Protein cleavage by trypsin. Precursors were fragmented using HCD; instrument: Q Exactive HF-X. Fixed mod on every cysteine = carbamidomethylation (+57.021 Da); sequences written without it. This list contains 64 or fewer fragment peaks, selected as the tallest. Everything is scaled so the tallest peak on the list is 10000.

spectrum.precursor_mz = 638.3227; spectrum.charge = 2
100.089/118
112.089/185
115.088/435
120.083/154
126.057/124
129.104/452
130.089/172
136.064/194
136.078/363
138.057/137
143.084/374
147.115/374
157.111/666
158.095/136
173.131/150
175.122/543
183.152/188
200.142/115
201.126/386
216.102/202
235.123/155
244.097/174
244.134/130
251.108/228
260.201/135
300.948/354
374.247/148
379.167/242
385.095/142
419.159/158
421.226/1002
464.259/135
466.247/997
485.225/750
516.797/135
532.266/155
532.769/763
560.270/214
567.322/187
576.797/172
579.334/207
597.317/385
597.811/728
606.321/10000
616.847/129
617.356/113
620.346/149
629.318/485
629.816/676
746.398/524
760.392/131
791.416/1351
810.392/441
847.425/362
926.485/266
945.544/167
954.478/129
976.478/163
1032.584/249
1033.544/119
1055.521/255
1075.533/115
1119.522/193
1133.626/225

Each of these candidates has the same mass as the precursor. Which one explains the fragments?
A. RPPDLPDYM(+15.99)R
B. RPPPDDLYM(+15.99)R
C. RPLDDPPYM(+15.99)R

Final answer: A, RPPDLPDYM(+15.99)R. Matched b and y ions: 9 for A, 6 for B and 6 for C.

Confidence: secure, 99%
Identified fragments: 175.122 y1, 485.225 y3, 810.392 y6, 1119.522 y9, 560.270 y9^2, 466.247 b4, 579.334 b5, 791.416 b7, 954.478 b8, 157.111 y1-H2O, 158.095 y1-NH3, 421.226 y3-CH4SO, 746.398 y6-CH4SO, 926.485 a8, 606.321 prec-CH4SO^2, 629.318 prec-H2O^2, 112.089 R-NH3 immonium, 136.078 Y immonium, 629.816 prec-H2O^2 iso1